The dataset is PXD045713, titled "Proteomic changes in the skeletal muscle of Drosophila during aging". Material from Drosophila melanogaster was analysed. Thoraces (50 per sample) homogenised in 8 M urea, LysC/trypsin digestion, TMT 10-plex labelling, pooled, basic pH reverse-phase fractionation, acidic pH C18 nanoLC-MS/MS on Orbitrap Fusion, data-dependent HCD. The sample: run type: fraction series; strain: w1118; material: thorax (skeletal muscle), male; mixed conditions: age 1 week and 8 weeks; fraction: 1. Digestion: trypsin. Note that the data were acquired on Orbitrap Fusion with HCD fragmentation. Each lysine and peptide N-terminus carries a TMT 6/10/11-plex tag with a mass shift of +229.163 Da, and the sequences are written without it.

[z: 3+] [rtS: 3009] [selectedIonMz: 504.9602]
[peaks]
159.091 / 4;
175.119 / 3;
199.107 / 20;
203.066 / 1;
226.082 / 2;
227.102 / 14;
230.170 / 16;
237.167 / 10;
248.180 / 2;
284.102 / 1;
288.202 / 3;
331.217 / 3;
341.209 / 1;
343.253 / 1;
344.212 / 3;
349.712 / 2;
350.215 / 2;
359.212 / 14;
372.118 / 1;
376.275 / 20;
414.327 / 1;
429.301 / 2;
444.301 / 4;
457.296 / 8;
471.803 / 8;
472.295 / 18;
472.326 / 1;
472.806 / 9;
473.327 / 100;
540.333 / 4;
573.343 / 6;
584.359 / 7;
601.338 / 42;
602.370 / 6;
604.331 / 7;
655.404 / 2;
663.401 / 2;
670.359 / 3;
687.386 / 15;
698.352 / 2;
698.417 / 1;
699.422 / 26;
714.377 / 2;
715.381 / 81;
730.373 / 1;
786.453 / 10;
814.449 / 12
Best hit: ELENVPEPK
How sure: confident, 99%
Modifications: only the fixed ones
Calculated monoisotopic mass: 1511.8601 Da
Cleavages seen: 8 of 8
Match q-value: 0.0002
Order not shown by the fragments: none
Peak identities:
| m/z | ion |
|---|---|
| 199.107 | internal PE-CO |
| 227.102 | internal PE |
| 230.170 | cleaved tag |
| 237.167 | y2++ |
| 331.217 | a1+ |
| 341.209 | y4-H2O++ |
| 350.215 | y4++ |
| 359.212 | b1+ |
| 376.275 | y1+ |
| 444.301 | a2+ |
| 472.295 | b2+ |
| 473.327 | y2+ |
| 573.343 | a3+ |
| 584.359 | y3-H2O+ |
| 601.338 | b3+ |
| 602.370 | y3+ |
| 687.386 | a4+ |
| 698.352 | b4-NH3+ |
| 699.422 | y4+ |
| 715.381 | b4+ |
| 786.453 | a5+ |
| 814.449 | b5+ |